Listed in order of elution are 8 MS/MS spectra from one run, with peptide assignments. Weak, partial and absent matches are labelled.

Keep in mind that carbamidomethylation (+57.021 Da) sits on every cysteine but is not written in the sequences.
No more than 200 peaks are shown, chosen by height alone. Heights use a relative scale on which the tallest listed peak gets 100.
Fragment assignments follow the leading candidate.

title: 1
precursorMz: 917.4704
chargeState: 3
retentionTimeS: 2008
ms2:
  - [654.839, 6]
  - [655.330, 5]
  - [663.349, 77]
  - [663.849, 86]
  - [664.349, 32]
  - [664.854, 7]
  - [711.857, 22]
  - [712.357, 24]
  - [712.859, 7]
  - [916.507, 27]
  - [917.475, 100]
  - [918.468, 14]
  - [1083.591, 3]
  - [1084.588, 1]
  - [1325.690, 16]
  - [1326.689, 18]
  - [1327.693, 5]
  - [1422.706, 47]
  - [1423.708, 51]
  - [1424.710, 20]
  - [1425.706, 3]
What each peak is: no ion series assigned
Likeliest peptide: none found

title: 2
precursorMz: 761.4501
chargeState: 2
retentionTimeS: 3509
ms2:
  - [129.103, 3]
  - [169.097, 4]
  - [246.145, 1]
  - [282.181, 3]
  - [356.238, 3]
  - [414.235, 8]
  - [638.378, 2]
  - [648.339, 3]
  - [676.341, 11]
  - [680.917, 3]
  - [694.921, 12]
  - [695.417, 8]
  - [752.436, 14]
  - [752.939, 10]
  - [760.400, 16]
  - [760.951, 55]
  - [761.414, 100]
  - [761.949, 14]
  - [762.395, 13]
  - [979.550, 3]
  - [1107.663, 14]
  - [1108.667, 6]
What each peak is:
| m/z | ion |
|---|---|
| 169.097 | int PA |
| 246.145 | y2 |
| 282.181 | int PAL |
| 356.238 | b3 |
| 414.235 | y4 |
| 638.378 | b12^2 |
| 694.921 | b13^2 |
| 695.417 | b13^2 M+1 |
| 752.436 | precursor-NH3^2 |
| 752.939 | precursor-NH3^2 M+1 |
| 760.951 | precursor^2 |
| 1107.663 | b10 |
| 1108.667 | b10 M+1 |
Likeliest peptide: AKRIPINGEKPALN at M+1 (90%)

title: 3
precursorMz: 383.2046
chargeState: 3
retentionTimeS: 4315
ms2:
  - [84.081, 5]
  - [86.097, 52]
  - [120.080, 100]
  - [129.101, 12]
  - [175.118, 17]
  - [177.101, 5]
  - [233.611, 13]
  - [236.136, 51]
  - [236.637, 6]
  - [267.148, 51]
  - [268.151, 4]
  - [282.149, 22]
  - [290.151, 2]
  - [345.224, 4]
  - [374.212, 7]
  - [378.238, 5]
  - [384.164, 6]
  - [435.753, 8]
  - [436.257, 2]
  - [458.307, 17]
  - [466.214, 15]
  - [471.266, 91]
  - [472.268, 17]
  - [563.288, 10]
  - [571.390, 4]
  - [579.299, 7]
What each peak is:
| m/z | ion |
|---|---|
| 84.081 | imm K-NH3 |
| 86.097 | imm L/I |
| 175.118 | y1 |
| 233.611 | y4^2 |
| 290.151 | y5^2 |
| 466.214 | y4 |
| 579.299 | y5 |
Likeliest peptide: IKNPDLGSM(+15.99)R at M+1 (50%)

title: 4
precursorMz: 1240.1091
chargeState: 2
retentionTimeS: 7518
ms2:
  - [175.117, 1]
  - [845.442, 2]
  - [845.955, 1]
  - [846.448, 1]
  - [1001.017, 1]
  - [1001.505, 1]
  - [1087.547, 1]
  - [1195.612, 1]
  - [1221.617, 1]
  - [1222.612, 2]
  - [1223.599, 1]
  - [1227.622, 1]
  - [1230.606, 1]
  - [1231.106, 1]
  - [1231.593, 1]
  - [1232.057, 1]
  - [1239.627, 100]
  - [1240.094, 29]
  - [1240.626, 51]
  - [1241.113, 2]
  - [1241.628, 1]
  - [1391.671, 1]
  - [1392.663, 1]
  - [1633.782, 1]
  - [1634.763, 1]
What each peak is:
| m/z | ion |
|---|---|
| 175.117 | y1 |
| 845.442 | y8 |
| 846.448 | y8 M+1 |
| 1001.017 | y17^2 |
| 1087.547 | b9 |
| 1230.606 | precursor-H2O^2 |
| 1231.106 | precursor-NH3^2 |
| 1391.671 | y12 |
| 1392.663 | y12 M+1 |
| 1633.782 | b13 |
Likeliest peptide: YQADLKRPDFFHDAAQETAVR at M+1 (60%)

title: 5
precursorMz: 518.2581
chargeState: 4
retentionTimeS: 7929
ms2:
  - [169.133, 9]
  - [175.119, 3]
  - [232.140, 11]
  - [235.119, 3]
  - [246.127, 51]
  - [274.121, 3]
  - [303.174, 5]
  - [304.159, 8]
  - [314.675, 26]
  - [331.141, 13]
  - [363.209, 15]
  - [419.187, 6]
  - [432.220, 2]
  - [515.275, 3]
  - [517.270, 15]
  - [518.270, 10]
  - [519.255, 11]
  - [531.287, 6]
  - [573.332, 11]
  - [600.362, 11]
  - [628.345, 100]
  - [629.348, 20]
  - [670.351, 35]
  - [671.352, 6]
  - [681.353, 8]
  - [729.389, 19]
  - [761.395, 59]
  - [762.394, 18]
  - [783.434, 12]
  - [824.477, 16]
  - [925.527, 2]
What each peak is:
| m/z | ion |
|---|---|
| 175.119 | y1 |
| 303.174 | y2 |
| 314.675 | y5^2 |
| 432.220 | b4 |
| 531.287 | y4 |
| 628.345 | y5 |
| 629.348 | y5 M+1 |
Likeliest peptide: STSRQEM(+15.99)TPHTGLPLN(+0.98)QR (50%); else STSRQEM(+15.99)TPHTGLPLNQ(+0.98)R (30%)

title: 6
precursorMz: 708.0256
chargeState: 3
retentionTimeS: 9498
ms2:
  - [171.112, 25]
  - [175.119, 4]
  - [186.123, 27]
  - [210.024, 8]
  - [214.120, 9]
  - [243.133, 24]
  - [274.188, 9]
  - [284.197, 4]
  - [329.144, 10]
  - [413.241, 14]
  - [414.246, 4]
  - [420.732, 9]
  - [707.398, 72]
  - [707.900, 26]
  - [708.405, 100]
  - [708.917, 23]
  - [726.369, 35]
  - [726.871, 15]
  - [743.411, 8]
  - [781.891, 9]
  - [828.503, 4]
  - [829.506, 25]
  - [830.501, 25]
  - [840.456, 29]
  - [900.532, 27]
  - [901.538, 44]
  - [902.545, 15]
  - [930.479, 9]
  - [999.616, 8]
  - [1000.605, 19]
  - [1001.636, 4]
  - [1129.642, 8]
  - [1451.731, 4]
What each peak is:
| m/z | ion |
|---|---|
| 175.119 | y1 |
| 274.188 | y2 |
| 420.732 | y8^2 |
| 743.411 | y7 |
| 840.456 | y8 |
Likeliest peptide: VFQEQSTSFNLPPGTVDVR at M+1 (60%)

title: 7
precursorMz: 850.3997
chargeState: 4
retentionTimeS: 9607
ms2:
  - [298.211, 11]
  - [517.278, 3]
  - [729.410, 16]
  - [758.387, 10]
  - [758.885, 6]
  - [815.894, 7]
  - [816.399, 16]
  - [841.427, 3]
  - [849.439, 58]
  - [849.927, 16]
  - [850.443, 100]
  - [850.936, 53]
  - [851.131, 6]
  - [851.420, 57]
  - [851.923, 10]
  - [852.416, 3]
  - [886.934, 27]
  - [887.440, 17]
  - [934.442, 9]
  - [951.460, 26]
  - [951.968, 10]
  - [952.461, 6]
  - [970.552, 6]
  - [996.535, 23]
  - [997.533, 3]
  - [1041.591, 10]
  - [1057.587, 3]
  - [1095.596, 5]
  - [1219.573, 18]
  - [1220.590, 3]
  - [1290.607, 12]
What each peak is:
| m/z | ion |
|---|---|
| 758.387 | y13^2 |
| 758.885 | y13^2 M+1 |
| 815.894 | y14^2 |
| 816.399 | y14^2 M+1 |
| 886.934 | y16^2 |
| 887.440 | y16^2 M+1 |
| 951.460 | y17^2 |
| 951.968 | y17^2 M+1 |
Likeliest peptide: LDVANQQASYSN(+0.98)GFEAADGQLSANEKQWQAR at M+1 (35%); else LDVANQQASYSNGFEAADGQLSANEKQWQAR at M+2 (15%); else LDVAN(+0.98)QQASYSNGFEAADGQLSANEKQWQAR at M+1 (5%)

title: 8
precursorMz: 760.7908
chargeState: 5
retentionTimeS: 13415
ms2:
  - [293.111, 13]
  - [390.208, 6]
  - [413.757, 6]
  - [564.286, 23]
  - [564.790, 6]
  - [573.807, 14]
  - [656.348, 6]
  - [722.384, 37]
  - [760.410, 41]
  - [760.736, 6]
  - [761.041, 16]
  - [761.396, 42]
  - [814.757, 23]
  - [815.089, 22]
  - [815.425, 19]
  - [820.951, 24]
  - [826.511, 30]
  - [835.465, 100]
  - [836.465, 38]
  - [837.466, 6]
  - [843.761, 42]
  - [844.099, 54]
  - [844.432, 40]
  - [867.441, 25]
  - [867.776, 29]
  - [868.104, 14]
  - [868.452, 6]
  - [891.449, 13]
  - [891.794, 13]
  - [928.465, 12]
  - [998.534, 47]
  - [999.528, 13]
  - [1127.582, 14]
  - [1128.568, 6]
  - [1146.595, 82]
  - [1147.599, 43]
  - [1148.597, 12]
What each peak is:
| m/z | ion |
|---|---|
| 293.111 | int YE |
| 564.286 | b10^2 |
| 564.790 | b10^2 M+1 |
| 573.807 | y10^2 |
| 722.384 | b7 |
| 814.757 | y22^3 |
| 815.089 | y22^3 M+1 |
| 815.425 | y22^3 M+2 |
| 835.465 | b8 |
| 836.465 | b8 M+1 |
| 837.466 | b8 M+2 |
| 843.761 | y23^3 |
| 844.099 | y23^3 M+1 |
| 844.432 | y23^3 M+2 |
| 867.441 | y24^3 |
| 867.776 | y24^3 M+1 |
| 868.104 | y24^3 M+2 |
| 998.534 | b9 |
| 999.528 | b9 M+1 |
| 1127.582 | b10 |
| 1128.568 | y10-H2O |
| 1146.595 | y10 |
| 1147.599 | y10 M+1 |
| 1148.597 | y10 M+2 |
Likeliest peptide: ALLHASELYEAASGDEFAHLGIEVKPTLNLAQMMK at M+2 (60%)

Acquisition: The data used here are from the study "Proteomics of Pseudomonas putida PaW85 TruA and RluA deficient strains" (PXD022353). The origin of the sample is Pseudomonas putida KT2440. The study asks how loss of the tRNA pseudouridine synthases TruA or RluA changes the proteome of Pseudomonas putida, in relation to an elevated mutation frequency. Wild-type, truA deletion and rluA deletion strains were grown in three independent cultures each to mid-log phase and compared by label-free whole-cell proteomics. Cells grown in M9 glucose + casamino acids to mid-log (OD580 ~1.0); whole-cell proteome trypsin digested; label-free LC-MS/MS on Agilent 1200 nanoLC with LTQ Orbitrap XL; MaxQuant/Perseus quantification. Sample conditions: strain: PaW85 (KT2440 isogenic); material: whole cells; genotype: wild type; medium: M9 glucose + casamino acids; time: mid-log phase. Protease for the digest: trypsin. For these measurements the instrument was LTQ Orbitrap XL.